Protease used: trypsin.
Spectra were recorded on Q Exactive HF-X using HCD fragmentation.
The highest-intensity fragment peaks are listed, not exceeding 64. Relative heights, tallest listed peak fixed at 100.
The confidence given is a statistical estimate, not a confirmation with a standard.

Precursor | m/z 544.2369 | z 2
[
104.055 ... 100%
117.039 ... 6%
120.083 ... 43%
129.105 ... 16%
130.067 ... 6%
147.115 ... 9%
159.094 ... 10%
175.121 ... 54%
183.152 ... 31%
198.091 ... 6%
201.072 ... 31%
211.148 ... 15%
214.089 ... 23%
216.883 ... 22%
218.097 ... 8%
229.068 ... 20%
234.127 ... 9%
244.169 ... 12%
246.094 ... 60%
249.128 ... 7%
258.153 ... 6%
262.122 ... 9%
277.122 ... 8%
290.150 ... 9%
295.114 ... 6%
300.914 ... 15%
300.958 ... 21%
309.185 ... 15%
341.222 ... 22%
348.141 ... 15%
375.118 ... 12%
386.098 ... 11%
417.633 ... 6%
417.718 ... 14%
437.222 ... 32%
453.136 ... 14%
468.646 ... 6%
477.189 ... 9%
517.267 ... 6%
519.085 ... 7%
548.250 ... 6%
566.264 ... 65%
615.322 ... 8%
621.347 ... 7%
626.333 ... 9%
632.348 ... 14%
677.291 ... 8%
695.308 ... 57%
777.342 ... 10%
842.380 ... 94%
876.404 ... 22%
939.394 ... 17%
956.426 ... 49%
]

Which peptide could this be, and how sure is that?
MNFEEFDR [0.99]

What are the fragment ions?
y1 at 175.121, y2 at 290.150, y3 at 437.222, y4 at 566.264, y5 at 695.308, y6 at 842.380, y7 at 956.426, b2 at 246.094, y4-H2O at 548.250, y7-NH3 at 939.394, b2-NH3 at 229.068, a2 at 218.097, NF-CO internal at 234.127, FE-CO internal at 249.128, NF internal at 262.122, FE internal at 277.122, immonium M at 104.055, immonium F at 120.083